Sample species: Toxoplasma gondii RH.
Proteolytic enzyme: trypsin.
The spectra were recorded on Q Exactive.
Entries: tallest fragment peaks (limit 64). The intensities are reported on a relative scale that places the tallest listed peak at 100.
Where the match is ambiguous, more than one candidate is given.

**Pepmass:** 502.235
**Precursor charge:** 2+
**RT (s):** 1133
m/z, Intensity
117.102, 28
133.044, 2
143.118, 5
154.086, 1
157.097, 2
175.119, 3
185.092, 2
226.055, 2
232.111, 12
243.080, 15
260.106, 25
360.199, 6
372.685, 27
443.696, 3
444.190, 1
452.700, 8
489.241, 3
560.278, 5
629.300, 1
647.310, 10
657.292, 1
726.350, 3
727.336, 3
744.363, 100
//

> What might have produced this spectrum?
VC[+57.0215]PSAEGQR
Confidence in the match: very high, 99%
Also possible: none

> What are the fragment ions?
175.119,y(1)
360.199,y(3)
489.241,y(4)
560.278,y(5)
647.310,y(6)
744.363,y(7)
372.685,y(7)²⁺
452.700,y(8)²⁺
260.106,b(2)
444.190,b(4)
629.300,y(6)-H2O
726.350,y(7)-H2O
727.336,y(7)-NH3
443.696,y(8)-H2O²⁺
232.111,a(2)
157.097,PS-CO internal
185.092,PS internal
133.044,immonium C(cam)

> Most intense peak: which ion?
The ion observed at m/z 744.363 is y(7). It represents the last 7 residues (PSAEGQR), charge 1+.

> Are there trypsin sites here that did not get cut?
Missed cleavages: none.

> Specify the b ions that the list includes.
b2 and b4.